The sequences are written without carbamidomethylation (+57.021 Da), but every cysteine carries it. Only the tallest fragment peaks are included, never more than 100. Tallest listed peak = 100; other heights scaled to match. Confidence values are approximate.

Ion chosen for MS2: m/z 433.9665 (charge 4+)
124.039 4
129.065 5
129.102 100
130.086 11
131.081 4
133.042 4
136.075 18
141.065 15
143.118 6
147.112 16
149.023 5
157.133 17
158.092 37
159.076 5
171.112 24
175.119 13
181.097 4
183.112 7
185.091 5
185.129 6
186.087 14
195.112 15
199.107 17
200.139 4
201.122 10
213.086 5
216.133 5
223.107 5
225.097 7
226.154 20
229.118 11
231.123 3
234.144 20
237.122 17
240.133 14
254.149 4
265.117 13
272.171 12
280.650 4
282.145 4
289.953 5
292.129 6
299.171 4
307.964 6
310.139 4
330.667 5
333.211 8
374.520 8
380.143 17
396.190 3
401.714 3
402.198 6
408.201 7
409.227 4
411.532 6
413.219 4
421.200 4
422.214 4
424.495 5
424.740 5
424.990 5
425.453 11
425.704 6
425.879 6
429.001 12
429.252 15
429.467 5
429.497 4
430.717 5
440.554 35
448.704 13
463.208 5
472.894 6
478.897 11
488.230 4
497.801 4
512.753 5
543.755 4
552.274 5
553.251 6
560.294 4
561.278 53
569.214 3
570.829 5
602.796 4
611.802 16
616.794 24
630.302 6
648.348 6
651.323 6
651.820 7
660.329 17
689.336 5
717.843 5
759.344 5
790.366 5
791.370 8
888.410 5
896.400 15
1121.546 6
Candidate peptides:
#1 NALDPTPKHECHVSK 99%
Elemental formula: C73H117N23O24S
Precursor mass error: +0.4 ppm
Bonds covered: 12 of 14
Species: Mus musculus
Residues the ladder does not order: N1-A2, C11-H12
Fragment ions: y1 at 147.112; y2 at 234.144; y3 at 333.211; y5 at 630.302; y6 at 759.344; y7 at 896.400; y7(2+) at 448.704; y8(2+) at 512.753; y9 at 1121.546; y9(2+) at 561.278; y9(3+) at 374.520; y10(2+) at 611.802; y10(3+) at 408.201; y11(2+) at 660.329; y11(3+) at 440.554; y12(2+) at 717.843; y12(3+) at 478.897; b2 at 186.087; b3 at 299.171; b10(2+) at 552.274; y1-H2O at 129.102; y1-NH3 at 130.086; y2-H2O at 216.133; y10-H2O(2+) at 602.796; y11-H2O(2+) at 651.323; y11-NH3(2+) at 651.820; b3-NH3 at 282.145; b4-H2O at 396.190; a2 at 158.092; parent-H2O(4+) at 429.467; immonium C(cam) at 133.042

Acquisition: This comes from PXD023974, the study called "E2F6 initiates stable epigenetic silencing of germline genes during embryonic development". The biological material was derived from Mus musculus. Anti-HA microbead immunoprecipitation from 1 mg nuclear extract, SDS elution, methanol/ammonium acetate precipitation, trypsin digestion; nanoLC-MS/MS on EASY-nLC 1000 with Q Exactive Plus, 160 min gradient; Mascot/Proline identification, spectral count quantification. Experimental condition: strain: E14TG2a embryonic stem cells; material: nuclear extract; genotype: 3xHA-E2F6 expressing; treatment: anti-HA immunoprecipitation. Acquired on Q Exactive Plus.